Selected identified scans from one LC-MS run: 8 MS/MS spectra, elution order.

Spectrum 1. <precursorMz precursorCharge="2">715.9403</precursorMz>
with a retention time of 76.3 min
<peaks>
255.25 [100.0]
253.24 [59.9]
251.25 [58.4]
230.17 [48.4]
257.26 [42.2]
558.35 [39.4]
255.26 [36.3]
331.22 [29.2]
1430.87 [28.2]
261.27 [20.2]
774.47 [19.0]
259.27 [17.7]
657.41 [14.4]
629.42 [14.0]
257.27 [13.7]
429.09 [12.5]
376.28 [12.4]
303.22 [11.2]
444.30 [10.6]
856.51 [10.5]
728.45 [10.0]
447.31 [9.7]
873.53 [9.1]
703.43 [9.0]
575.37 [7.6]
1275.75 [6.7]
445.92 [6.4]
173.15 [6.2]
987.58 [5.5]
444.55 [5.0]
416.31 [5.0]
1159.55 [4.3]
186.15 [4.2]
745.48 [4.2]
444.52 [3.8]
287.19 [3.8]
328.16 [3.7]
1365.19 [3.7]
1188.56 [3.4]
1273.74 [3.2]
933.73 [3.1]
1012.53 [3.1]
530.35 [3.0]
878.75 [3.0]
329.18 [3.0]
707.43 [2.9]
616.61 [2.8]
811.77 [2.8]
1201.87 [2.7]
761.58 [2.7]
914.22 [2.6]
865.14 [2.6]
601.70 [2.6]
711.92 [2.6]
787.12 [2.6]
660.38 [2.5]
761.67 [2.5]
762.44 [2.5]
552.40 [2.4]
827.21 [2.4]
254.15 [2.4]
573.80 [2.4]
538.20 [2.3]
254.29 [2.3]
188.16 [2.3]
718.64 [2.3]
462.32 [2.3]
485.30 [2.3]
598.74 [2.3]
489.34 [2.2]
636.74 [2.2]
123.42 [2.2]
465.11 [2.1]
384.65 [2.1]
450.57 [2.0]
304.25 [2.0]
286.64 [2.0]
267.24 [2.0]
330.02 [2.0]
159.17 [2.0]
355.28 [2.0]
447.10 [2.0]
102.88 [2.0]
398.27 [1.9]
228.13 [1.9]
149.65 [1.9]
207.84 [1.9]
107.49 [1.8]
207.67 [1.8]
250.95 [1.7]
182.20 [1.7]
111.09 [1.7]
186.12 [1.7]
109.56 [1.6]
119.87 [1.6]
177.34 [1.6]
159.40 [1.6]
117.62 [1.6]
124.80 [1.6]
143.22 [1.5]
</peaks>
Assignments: 376.28 is y1 +K[TMT6plex], 447.31 is y2 +A, 575.37 is y3 +Q, 703.43 is y4 +Q, 774.47 is y5 +A, 873.53 is y6 +V, 987.58 is y7 +N, 331.22 is b1 +[TMT6plex]-T, 444.30 is b2 +I, 558.35 is b3 +N, 657.41 is b4 +V, 728.45 is b5 +A, 856.51 is b6 +Q, 303.22 is a1, 416.31 is a2, 530.35 is a3, 629.42 is a4, 707.43 is p-17(2+), 1430.87 is p, 328.16 is int. AQQ, 230.17 is cleaved tag
Rank 1: [TMT6plex]-TINVAQQAK[TMT6plex]
Reliability: 0.99
Modified residues: a TMT 6/10/11-plex tag on the N-terminus and a TMT 6/10/11-plex tag on K9 | Monoisotopic mass: 1429.8659 Da | Precursor mass error: +0.1 ppm | Explained intensity: 36% | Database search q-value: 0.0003 | Observed mass: 1429.866 Da

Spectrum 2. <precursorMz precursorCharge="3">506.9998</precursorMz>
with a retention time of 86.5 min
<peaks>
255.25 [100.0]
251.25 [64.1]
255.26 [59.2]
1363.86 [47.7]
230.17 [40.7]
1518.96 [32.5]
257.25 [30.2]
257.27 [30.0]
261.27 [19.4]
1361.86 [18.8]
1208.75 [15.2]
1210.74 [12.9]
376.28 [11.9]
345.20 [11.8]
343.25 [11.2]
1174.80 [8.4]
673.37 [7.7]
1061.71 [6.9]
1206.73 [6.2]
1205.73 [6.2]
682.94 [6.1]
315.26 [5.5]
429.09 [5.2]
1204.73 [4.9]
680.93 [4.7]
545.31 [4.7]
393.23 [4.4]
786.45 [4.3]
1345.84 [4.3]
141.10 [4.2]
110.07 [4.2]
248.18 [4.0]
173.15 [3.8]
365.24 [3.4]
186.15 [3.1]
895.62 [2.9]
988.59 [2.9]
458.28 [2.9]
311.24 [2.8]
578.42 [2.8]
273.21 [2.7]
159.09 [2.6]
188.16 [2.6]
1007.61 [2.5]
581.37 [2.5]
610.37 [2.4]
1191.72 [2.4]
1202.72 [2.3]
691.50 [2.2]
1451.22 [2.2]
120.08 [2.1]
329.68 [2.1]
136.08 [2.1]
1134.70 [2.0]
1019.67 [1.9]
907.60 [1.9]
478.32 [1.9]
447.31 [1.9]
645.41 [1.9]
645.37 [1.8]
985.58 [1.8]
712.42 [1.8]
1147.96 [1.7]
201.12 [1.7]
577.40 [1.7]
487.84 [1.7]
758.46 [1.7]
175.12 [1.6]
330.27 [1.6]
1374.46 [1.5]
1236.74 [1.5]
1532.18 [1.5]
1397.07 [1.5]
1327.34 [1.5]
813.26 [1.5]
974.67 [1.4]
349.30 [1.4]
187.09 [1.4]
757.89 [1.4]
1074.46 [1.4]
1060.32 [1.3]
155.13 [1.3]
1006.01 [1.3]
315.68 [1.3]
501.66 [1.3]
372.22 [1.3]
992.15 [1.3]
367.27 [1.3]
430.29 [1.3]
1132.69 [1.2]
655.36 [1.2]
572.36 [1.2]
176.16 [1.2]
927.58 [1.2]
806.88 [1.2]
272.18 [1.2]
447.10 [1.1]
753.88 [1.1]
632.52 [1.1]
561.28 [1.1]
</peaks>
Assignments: 376.28 is y1 +K[TMT6plex], 367.27 is y2(2+) +K[TMT6plex], 974.67 is y4 +QL, 487.84 is y4(2+), 1061.71 is y5 +S, 1174.80 is y6 +L, 345.20 is b1 +[TMT6plex]-D, 458.28 is b2 +L, 545.31 is b3 +S, 673.37 is b4 +Q, 786.45 is b5 +L, 572.36 is b6(2+) +K[TMT6plex], 655.36 is b4-18, 430.29 is a2, 645.37 is a4, 758.46 is a5, 230.17 is cleaved tag
Rank 1: [TMT6plex]-DLSQLK[TMT6plex]K[TMT6plex]
Reliability: 0.90
Modified residues: a TMT 6/10/11-plex tag on the N-terminus, a TMT 6/10/11-plex tag on K6 and a TMT 6/10/11-plex tag on K7 | Monoisotopic mass: 1517.9750 Da | Precursor mass error: +1.7 ppm | Explained intensity: 15% | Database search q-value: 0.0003 | Observed mass: 1517.978 Da

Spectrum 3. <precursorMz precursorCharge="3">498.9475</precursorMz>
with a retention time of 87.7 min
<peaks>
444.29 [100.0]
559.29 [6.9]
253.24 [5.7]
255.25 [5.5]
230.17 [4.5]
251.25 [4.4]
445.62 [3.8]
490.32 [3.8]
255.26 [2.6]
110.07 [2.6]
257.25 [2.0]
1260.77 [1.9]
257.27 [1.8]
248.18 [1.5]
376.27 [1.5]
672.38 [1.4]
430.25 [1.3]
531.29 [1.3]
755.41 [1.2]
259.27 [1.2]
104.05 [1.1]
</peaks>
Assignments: 376.27 is y1 +K[TMT6plex], 490.32 is y3 +GG, 430.25 is b2 +[TMT6plex]-EA, 559.29 is b3 +E, 672.38 is b4 +I, 755.41 is b5-18, 531.29 is a3, 104.05 is imm(M), 230.17 is cleaved tag
Rank 1: [TMT6plex]-EAEITTMGGK[TMT6plex]
Reliability: 0.90
Modified residues: a TMT 6/10/11-plex tag on the N-terminus and a TMT 6/10/11-plex tag on K10 | Monoisotopic mass: 1493.8165 Da | Precursor mass error: +2.8 ppm | Explained intensity: 15% | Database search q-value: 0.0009 | Observed mass: 1493.821 Da

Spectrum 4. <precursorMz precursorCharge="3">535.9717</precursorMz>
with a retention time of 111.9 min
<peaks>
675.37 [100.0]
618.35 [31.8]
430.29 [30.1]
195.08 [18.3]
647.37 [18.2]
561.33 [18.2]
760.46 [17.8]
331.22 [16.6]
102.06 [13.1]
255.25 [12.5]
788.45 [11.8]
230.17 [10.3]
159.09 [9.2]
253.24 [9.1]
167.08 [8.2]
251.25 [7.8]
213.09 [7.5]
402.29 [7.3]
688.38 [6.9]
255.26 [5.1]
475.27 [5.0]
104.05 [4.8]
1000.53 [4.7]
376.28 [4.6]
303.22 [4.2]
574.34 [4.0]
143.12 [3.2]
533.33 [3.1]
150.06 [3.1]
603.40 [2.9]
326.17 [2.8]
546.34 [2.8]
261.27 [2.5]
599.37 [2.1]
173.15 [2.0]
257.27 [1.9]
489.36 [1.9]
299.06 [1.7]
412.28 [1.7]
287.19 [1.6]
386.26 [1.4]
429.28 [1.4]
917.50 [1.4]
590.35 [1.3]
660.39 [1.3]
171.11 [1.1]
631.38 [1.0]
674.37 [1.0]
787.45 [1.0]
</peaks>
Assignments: 376.28 is y1 +K[TMT6plex], 489.36 is y2 +L, 603.40 is y3 +N, 331.22 is b1 +[TMT6plex]-T, 475.27 is b3 +SG, 574.34 is b4 +V, 688.38 is b5 +N, 303.22 is a1, 546.34 is a4, 660.39 is a5, 102.06 is imm(E), 159.09 is imm(W), 230.17 is cleaved tag
Rank 1: [TMT6plex]-TSGVNWENLK[TMT6plex]
Reliability: 0.90
Modified residues: a TMT 6/10/11-plex tag on the N-terminus and a TMT 6/10/11-plex tag on K10 | Monoisotopic mass: 1604.8928 Da | Precursor mass error: +0.3 ppm | Explained intensity: 19% | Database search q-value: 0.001 | Observed mass: 1604.893 Da

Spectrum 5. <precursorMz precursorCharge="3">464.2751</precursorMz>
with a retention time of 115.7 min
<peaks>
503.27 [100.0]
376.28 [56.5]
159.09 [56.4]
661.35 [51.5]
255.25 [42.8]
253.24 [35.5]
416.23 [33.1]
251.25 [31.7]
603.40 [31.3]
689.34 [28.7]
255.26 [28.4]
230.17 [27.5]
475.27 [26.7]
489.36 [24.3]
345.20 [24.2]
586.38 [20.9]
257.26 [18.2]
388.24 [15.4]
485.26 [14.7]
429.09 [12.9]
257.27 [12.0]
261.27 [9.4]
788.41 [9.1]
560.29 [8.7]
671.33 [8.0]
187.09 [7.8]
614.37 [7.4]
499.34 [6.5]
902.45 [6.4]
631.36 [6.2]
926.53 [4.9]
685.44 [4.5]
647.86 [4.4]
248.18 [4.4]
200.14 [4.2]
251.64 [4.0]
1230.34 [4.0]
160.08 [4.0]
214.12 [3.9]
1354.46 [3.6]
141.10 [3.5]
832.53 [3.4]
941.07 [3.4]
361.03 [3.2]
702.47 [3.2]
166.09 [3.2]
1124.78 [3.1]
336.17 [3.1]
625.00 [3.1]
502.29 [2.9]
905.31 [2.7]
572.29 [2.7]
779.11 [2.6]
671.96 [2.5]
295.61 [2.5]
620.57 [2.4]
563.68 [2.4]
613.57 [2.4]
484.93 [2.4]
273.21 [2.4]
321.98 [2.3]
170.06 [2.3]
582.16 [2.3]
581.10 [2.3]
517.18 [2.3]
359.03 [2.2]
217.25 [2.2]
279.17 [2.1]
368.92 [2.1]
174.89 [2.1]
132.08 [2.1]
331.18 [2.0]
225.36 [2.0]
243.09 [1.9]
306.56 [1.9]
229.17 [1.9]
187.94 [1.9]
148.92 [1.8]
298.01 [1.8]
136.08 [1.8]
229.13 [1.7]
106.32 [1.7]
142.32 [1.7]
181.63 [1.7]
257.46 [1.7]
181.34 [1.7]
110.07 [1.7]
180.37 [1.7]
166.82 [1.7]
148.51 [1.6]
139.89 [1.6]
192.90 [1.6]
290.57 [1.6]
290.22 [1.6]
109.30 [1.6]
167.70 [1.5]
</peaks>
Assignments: 376.28 is y1 +K[TMT6plex], 489.36 is y2 +L, 603.40 is y3 +N, 702.47 is y4 +V, 345.20 is b1 +[TMT6plex]-D, 416.23 is b2 +A, 503.27 is b3 +S, 689.34 is b4 +W, 788.41 is b5 +V, 902.45 is b6 +N, 586.38 is y3-17, 685.44 is y4-17, 485.26 is b3-18, 671.33 is b4-18, 388.24 is a2, 475.27 is a3, 661.35 is a4, 214.12 is int. VN, 159.09 is imm(W), 230.17 is cleaved tag
Rank 1: [TMT6plex]-DASWVNLK[TMT6plex]
Reliability: 0.99
Modified residues: a TMT 6/10/11-plex tag on the N-terminus and a TMT 6/10/11-plex tag on K8 | Monoisotopic mass: 1389.8022 Da | Precursor mass error: +0.9 ppm | Explained intensity: 59% | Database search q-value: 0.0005 | Observed mass: 1389.803 Da

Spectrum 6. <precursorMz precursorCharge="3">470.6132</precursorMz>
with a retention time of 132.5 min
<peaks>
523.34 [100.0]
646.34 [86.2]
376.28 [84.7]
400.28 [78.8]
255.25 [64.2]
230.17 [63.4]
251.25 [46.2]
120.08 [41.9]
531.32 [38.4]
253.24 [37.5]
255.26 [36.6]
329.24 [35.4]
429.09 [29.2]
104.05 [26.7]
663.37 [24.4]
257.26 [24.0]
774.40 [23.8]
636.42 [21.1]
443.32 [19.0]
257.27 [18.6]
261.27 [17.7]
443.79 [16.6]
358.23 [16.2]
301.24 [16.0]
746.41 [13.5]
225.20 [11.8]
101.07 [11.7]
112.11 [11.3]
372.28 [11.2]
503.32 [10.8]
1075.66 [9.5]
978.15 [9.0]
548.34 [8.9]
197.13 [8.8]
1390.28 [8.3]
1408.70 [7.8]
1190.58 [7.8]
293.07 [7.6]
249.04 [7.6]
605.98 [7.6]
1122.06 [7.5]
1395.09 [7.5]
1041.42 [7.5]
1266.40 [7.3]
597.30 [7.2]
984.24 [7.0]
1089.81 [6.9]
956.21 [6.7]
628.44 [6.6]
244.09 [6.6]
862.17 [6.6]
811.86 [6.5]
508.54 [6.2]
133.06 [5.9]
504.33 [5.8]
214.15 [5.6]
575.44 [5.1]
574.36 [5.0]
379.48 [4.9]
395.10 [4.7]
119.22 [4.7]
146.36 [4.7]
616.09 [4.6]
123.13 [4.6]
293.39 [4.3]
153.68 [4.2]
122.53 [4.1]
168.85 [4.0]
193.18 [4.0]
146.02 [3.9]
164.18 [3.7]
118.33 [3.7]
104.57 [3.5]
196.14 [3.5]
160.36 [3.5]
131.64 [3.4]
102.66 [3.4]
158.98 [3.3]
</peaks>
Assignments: 376.28 is y1 +K[TMT6plex], 523.34 is y2 +F, 636.42 is y3 +L, 329.24 is b1 +[TMT6plex]-V, 400.28 is b2 +A, 531.32 is b3 +M, 646.34 is b4 +D, 774.40 is b5 +Q, 301.24 is a1, 372.28 is a2, 503.32 is a3, 746.41 is a5, 244.09 is int. DQ, 101.07 is imm(Q), 104.05 is imm(M), 120.08 is imm(F), 230.17 is cleaved tag
Rank 1: [TMT6plex]-VAMDQLFK[TMT6plex]
Reliability: 0.99
Modified residues: a TMT 6/10/11-plex tag on the N-terminus and a TMT 6/10/11-plex tag on K8 | Monoisotopic mass: 1408.8154 Da | Precursor mass error: +1.7 ppm | Explained intensity: 51% | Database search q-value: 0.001 | Observed mass: 1408.818 Da

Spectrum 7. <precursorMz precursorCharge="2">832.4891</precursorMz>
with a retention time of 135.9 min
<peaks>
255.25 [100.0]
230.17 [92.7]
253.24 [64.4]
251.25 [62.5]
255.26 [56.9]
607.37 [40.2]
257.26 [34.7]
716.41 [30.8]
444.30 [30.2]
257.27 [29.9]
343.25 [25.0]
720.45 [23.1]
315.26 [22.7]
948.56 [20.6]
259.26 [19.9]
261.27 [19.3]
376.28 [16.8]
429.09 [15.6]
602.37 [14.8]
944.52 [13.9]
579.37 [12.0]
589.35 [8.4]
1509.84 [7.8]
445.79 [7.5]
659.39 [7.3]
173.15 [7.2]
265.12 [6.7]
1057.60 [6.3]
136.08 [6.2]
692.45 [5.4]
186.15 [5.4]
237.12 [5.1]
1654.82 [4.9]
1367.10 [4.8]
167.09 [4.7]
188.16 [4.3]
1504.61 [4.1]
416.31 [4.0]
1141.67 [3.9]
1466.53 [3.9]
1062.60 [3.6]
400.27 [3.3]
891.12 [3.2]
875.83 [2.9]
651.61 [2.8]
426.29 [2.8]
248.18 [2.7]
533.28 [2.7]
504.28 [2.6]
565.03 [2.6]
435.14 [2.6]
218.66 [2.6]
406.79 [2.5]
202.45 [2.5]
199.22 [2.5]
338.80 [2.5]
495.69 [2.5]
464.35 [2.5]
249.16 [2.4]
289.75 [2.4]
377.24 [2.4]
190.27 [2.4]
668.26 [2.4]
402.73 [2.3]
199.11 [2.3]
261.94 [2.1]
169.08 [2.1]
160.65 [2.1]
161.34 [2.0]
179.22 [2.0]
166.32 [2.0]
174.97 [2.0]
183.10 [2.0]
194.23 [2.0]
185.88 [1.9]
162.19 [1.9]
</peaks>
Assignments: 376.28 is y1 +K[TMT6plex], 602.37 is y3 +PE, 659.39 is y4 +G, 716.41 is y5 +G, 944.52 is y7 +LD, 343.25 is b1 +[TMT6plex]-L, 444.30 is b2 +T, 607.37 is b3 +Y, 720.45 is b4 +I, 948.56 is b6 +LD, 1062.60 is b8 +GG, 426.29 is b2-18, 589.35 is b3-18, 315.26 is a1, 416.31 is a2, 579.37 is a3, 692.45 is a4, 136.08 is imm(Y), 230.17 is cleaved tag
Rank 1: [TMT6plex]-LTYILDGGPEK[TMT6plex]
Reliability: 0.99
Modified residues: a TMT 6/10/11-plex tag on the N-terminus and a TMT 6/10/11-plex tag on K11 | Monoisotopic mass: 1662.9598 Da | Precursor mass error: +2.3 ppm | Explained intensity: 40% | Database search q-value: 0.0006 | Observed mass: 1662.964 Da

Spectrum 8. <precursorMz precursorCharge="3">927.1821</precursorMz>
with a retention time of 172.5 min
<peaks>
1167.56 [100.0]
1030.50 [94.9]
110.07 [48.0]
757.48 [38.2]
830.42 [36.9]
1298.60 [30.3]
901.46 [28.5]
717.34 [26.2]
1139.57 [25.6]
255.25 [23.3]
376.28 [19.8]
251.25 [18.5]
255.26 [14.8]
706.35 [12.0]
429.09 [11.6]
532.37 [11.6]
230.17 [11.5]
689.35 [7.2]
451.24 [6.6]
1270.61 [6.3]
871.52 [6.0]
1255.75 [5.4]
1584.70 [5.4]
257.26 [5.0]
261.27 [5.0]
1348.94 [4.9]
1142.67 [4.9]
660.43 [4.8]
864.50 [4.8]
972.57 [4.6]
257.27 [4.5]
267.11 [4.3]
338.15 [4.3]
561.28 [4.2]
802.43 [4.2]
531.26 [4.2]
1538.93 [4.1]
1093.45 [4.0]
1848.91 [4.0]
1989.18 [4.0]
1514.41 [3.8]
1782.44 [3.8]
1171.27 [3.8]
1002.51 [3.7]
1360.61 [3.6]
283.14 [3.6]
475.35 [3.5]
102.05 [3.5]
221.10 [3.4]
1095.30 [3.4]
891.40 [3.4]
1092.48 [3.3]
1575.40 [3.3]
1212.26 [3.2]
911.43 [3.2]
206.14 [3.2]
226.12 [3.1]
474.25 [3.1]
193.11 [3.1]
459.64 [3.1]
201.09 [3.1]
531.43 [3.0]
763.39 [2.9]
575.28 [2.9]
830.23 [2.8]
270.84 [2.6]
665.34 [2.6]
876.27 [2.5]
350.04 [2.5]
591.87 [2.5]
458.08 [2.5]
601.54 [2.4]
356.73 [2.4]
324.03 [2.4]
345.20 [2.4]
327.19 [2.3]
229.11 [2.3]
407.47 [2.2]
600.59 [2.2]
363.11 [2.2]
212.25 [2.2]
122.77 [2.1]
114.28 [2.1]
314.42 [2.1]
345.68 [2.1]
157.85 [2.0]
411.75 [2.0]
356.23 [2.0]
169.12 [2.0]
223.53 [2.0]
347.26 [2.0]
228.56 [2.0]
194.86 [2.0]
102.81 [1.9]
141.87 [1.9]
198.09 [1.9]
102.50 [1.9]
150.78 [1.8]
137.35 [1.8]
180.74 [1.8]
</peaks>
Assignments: 376.28 is y1 +K[TMT6plex], 475.35 is y2 +V, 532.37 is y3 +G, 660.43 is y4 +Q, 757.48 is y5 +P, 871.52 is y6 +N, 972.57 is y7 +T, 1142.67 is y9 +GI, 1255.75 is y10 +L, 345.20 is b1 +[TMT6plex]-D, 531.26 is b3 +EG, 717.34 is b4 +W, 830.42 is b5 +L, 901.46 is b6 +A, 1030.50 is b7 +E, 1167.56 is b8 +H, 1298.60 is b9 +M, 706.35 is b10(2+) +L, 575.28 is b8-18(2+), 689.35 is a4, 802.43 is a5, 1002.51 is a7, 1139.57 is a8, 1270.61 is a9, 201.09 is int. AE, 226.12 is int. PQ, 267.11 is int. EH, 283.14 is int. PQG, 338.15 is int. AEH, 102.05 is imm(E), 110.07 is imm(H), 230.17 is cleaved tag
Rank 1: [TMT6plex]-DEGWLAEHMLILGITNPQGVK[TMT6plex]
Reliability: 0.99
Modified residues: a TMT 6/10/11-plex tag on the N-terminus and a TMT 6/10/11-plex tag on K21 | Monoisotopic mass: 2778.5144 Da | Precursor mass error: +3.6 ppm | Explained intensity: 69% | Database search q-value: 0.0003 | Observed mass: 2778.524 Da

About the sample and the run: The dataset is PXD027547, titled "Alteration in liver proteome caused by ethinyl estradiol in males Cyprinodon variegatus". The sample was obtained from Cyprinodon variegatus. Conditions of this sample: run type: fraction series; material: liver; sex: male; TMT mix: 5 ethinyl estradiol 100 ng/L pools and 5 solvent control (DMSO) pools; time: 7 days exposure. Proteins were subjected to digestion with trypsin. Instrument used: LTQ Orbitrap Elite.